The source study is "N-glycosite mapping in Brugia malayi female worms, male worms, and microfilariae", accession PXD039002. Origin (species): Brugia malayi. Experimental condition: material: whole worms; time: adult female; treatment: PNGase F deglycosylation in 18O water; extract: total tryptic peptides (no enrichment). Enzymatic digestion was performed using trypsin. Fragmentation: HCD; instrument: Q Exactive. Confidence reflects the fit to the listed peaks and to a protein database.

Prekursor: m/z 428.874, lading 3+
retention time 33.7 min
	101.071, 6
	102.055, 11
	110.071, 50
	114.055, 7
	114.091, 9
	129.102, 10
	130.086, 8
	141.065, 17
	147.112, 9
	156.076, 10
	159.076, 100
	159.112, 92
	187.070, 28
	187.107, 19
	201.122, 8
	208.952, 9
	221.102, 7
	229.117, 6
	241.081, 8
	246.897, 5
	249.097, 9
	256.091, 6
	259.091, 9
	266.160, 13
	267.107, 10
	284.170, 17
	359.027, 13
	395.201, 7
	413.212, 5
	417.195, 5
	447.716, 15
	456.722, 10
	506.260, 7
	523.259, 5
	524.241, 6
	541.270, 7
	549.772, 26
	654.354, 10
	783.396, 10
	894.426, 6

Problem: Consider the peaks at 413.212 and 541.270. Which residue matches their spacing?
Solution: It works out to 128.058, which fits glutamine (Q) (residue mass 128.059).

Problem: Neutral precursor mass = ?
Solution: 1283.600 Da. Working: subtract the proton mass 1.00728 from the m/z, then multiply by 3.

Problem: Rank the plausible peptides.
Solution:
  DASVEELQEHK: 0.99

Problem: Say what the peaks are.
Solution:
mz,ion
147.112,y1
284.170,y2
413.212,y3
541.270,y4
654.354,y5
783.396,y6
456.722,y7++
506.260,y8++
549.772,y9++
187.070,b2
129.102,y1-H2O
130.086,y1-NH3
266.160,y2-H2O
395.201,y3-H2O
523.259,y4-H2O
524.241,y4-NH3
894.426,y7-H2O
447.716,y7-H2O++
256.091,b3-H2O
159.076,a2
159.112,internal-SV-CO
187.107,internal-SV
201.122,internal-VE-CO
229.117,internal-VE
241.081,internal-EE-H2O
249.097,internal-EH-H2O
259.091,internal-EE
267.107,internal-EH
101.071,imm. Q
102.055,imm. E
110.071,imm. H